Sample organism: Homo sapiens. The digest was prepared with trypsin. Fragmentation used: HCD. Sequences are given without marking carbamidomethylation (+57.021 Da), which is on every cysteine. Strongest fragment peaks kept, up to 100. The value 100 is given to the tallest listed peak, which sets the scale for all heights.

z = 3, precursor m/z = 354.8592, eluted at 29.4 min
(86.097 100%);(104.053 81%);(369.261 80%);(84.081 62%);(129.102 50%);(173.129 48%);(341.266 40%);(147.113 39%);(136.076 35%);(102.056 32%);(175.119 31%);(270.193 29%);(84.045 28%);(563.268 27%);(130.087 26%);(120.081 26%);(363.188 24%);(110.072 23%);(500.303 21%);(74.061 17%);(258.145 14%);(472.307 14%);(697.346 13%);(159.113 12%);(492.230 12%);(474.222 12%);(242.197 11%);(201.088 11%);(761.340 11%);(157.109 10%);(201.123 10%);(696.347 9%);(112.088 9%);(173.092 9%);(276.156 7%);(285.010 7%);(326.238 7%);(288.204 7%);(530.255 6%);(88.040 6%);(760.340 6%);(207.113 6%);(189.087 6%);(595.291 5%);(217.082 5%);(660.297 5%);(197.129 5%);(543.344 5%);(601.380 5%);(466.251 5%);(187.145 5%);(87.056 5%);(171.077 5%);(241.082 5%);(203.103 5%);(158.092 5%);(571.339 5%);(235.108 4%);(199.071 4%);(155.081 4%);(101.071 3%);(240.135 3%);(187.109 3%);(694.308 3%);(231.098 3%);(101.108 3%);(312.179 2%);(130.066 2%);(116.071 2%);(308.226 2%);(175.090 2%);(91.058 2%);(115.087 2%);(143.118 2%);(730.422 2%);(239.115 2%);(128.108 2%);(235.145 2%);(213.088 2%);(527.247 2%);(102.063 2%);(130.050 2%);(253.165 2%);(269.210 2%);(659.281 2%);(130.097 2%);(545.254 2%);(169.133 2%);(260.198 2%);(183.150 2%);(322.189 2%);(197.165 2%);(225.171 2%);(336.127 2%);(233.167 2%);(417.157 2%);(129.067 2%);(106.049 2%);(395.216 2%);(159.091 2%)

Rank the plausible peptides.
RLVMAESEK 0.99

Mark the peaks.
m/z 147.113: y1
m/z 74.061: y1(2+)
m/z 276.156: y2
m/z 363.188: y3
m/z 492.230: y4
m/z 563.268: y5
m/z 694.308: y6
m/z 270.193: b2
m/z 369.261: b3
m/z 500.303: b4
m/z 571.339: b5
m/z 129.102: y1-H2O
m/z 130.087: y1-NH3
m/z 258.145: y2-H2O
m/z 130.066: y2-NH3(2+)
m/z 173.092: y3-H2O(2+)
m/z 474.222: y4-H2O
m/z 545.254: y5-H2O
m/z 253.165: b2-NH3
m/z 242.197: a2
m/z 341.266: a3
m/z 472.307: a4
m/z 543.344: a5
m/z 189.087: ES-CO internal
m/z 199.071: ES-H2O internal
m/z 201.088: AE internal
m/z 217.082: ES internal
m/z 84.045: imm E-H2O
m/z 84.081: imm K-NH3
m/z 86.097: imm L/I
m/z 101.108: imm K
m/z 102.056: imm E
m/z 104.053: imm M
m/z 112.088: imm R-NH3

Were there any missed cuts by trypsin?
1 missed: after R1.

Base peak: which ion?
m/z 86.097 is labelled imm L/I, which refers to the immonium ion of leucine or isoleucine.

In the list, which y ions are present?
y1, y2, y3, y4, y5 and y6.